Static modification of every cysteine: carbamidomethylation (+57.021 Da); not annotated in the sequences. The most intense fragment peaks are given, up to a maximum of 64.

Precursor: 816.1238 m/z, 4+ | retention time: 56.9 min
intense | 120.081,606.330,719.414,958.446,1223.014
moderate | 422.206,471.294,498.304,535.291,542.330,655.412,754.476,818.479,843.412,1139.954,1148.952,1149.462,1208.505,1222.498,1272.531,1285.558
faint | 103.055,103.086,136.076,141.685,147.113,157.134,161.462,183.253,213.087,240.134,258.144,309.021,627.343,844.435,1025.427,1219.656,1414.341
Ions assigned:
- 147.113: y(1)
- 422.206: y(3)
- 535.291: y(4)
- 606.330: y(5)
- 719.414: y(6)
- 818.479: y(7)
- 498.304: b(4)
- 627.343: b(5)
- 843.412: b(7)
- 958.446: b(8)
- 1285.558: b(11)
- 1025.427: b(18)²⁺
- 1148.952: b(20)²⁺
- 1222.498: b(21)²⁺
- 258.144: y(2)-NH3
- 471.294: y(4)-CH4SO
- 542.330: y(5)-CH4SO
- 655.412: y(6)-CH4SO
- 754.476: y(7)-CH4SO
- 1139.954: b(20)-H2O²⁺
- 213.087: int. DP
- 120.081: imm(F)
- 136.076: imm(Y)
- 1149.462: b(20)²⁺ isotope
Proposed peptides:
* IRLDETDDPDDYGDRESGCSFVLALM(+15.99)QK, fairly high
Modifications: oxidation on M26; Chemical formula: C136H213N37O52S2; Monoisotopic mass: 3260.4602 Da; Precursor mass error: +1.8 ppm; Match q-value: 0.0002; Protein match: Calpain-1 catalytic subunit (CAPN1, P07384); Protein positions: 399-426; Organism: Homo sapiens; Precursor neutral mass: 3260.466 Da

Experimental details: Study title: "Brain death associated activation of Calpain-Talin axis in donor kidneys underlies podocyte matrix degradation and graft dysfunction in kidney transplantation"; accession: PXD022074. The origin of the sample is Homo sapiens. Digestion protease: trypsin. Source instrument: Q Exactive HF.